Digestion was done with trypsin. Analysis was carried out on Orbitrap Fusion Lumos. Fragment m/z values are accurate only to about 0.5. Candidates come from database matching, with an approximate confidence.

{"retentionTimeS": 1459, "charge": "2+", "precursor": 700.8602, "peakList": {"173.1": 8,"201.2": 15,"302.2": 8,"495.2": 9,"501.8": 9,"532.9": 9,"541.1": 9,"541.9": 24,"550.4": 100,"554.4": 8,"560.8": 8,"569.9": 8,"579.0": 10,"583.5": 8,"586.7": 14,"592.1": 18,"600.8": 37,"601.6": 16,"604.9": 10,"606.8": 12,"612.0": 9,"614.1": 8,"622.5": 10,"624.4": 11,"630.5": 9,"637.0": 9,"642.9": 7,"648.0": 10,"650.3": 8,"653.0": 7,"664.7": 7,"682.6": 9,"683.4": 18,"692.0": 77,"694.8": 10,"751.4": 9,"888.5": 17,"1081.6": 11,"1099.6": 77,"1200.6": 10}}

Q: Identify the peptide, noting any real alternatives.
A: SLTPNHQKSSSSK [0.99]

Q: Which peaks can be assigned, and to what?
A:
m/z 173.1: a2
m/z 201.2: b2
m/z 302.2: b3
m/z 495.2: y5 or b5-H2O
m/z 501.8: y9(2+)
m/z 550.4: y10(2+)
m/z 592.1: y11-H2O(2+)
m/z 600.8: y11(2+)
m/z 650.3: b6
m/z 692.0: parent-H2O(2+)
m/z 751.4: y7
m/z 888.5: y8
m/z 1081.6: y10-H2O
m/z 1099.6: y10
m/z 1200.6: y11

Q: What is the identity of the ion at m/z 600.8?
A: The identity of the m/z 600.8 peak is y11(2+): the last 11 residues (TPNHQKSSSSK), charge 2+.

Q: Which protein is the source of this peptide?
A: Caveolae-associated protein 2 (CAVIN2, A0A6J0UZT4), residues 284 to 296.

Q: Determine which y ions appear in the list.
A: y7, y8, y9, y10 and y11.